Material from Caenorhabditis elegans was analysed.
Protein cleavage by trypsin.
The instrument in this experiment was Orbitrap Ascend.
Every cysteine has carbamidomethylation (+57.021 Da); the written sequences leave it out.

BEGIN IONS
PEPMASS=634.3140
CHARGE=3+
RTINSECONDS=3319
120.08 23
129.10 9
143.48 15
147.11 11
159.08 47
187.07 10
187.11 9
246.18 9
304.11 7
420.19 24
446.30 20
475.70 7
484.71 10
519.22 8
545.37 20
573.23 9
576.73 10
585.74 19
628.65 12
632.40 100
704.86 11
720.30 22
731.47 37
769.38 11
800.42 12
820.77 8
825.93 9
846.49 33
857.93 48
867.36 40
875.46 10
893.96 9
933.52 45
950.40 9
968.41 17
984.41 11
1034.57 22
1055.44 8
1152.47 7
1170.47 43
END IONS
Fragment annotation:
* 147.11 = y1 +K
* 246.18 = y2 +V
* 446.30 = y4 +SL
* 545.37 = y5 +V
* 632.40 = y6 +S
* 731.47 = y7 +V
* 846.49 = y8 +D
* 933.52 = y9 +S
* 1034.57 = y10 +T
* 800.42 = y14++
* 857.93 = y15++ +D
* 187.07 = b2 +N[Deamidated]A
* 573.23 = b5 +DDR
* 720.30 = b6 +F
* 867.36 = b7 +F
* 968.41 = b8 +T
* 484.71 = b8++
* 1055.44 = b9 +S
* 1170.47 = b10 +D
* 585.74 = b10++
* 129.10 = y1-H2O
* 950.40 = b8-H2O
* 475.70 = b8-H2O++
* 519.22 = b9-H2O++
* 1152.47 = b10-H2O
* 576.73 = b10-H2O++
* 159.08 = a2
* 187.11 = internal VS
* 304.11 = internal TSD
* 120.08 = Imm-F
Proposed peptides:
  N[Deamidated]ADDRFFTSDVSVSLVK - good, 95%
Formula: C83H129N21O30
Explained intensity: 85%
Cleavages seen: 13 of 16
From protein: Condensin complex subunit dpy-26 (dpy-26, G5EGE9)
Protein's organism: Caenorhabditis elegans
Measured neutral mass: 1899.920 Da